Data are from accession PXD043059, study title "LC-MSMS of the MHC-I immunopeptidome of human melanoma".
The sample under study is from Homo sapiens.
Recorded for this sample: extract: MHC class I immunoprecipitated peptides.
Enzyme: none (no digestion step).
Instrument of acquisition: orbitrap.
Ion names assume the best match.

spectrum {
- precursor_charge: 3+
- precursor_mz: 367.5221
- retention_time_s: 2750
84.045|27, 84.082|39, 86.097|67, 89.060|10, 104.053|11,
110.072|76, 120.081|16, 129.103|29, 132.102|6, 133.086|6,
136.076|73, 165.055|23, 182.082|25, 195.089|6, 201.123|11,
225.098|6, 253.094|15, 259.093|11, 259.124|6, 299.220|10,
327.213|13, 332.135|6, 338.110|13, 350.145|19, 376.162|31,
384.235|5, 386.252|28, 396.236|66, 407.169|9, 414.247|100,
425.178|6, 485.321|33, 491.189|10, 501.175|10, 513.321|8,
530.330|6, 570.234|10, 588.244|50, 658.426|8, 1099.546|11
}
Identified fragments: y1 +Y at 182.08; y3 +HG at 376.16; y4 +D at 491.19; y5 +P at 588.24; b3 +RGI at 327.21; b4 +S at 414.25; y5-18 at 570.23; b4-18 at 396.24; a3 at 299.22; a4 at 386.25; int HG at 195.09; int IS at 201.12; int DH-28 at 225.10; int DH at 253.09; int PDH at 350.15; int PDHG at 407.17; immonium L/I at 86.10; immonium H at 110.07; immonium Y at 136.08
Possible identities: {"RGISVPDHGY": 0.99}
Modifications: none | Elemental formula: C48H73N15O15 | Monoisotopic mass: 1099.5411 Da | Precursor mass error: +3.1 ppm | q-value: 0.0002 | Species: Homo sapiens | Neutral mass: 1099.544 Da